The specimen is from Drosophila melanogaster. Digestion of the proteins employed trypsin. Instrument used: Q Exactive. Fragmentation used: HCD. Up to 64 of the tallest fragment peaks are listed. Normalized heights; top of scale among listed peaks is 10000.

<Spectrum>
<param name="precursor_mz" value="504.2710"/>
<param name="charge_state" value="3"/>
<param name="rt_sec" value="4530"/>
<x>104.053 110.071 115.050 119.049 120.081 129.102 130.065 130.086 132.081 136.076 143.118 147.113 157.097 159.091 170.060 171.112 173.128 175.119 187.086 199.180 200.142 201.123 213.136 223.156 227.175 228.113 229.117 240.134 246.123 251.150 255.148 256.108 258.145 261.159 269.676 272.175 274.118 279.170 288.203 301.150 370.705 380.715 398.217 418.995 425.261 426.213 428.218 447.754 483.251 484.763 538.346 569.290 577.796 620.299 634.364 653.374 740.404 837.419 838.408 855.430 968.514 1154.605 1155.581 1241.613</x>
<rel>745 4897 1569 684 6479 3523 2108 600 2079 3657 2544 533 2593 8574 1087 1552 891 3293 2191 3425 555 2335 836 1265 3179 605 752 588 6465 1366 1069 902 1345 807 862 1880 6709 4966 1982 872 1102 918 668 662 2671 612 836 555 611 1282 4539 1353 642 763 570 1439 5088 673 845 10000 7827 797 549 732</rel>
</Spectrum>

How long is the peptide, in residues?
13 residues in total.

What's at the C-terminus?
R (arginine).

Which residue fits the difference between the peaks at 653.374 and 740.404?
A residue mass of 87.032, that of serine (S), matches the observed gap of 87.030.

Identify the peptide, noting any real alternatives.
VGLSWLDSDLHLR (confidence 0.99)

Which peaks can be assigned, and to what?
110.071: Imm-H
129.102: a2
143.118: int(GL-CO)
157.097: b2
159.091: Imm-W
171.112: int(GL)
173.128: int(LS-CO)
175.119: y1
201.123: int(LS)
213.136: y3 2+
223.156: int(LH-CO)
229.117: int(LD)
240.134: int(GLS-H2O)
246.123: int(SW-CO)
251.150: int(LH)
256.108: int(SW-H2O)
258.145: int(GLS)
269.676: y4 2+
274.118: int(SW)
288.203: y2
370.705: y6 2+
425.261: y3
428.218: y7 2+
484.763: y8 2+
538.346: y4
569.290: y9-NH3 2+
577.796: y9 2+
653.374: y5
740.404: y6
837.419: y7-H2O
838.408: y7-NH3
855.430: y7
968.514: y8

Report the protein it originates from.
Uncharacterized protein, isoform C (Dmel\CG30122, E1JGL8), residues 300 to 312; the same sequence is also encoded elsewhere (other genes: 3).

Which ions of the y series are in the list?
y1, y2, y3, y4, y5, y6, y7, y8 and y9.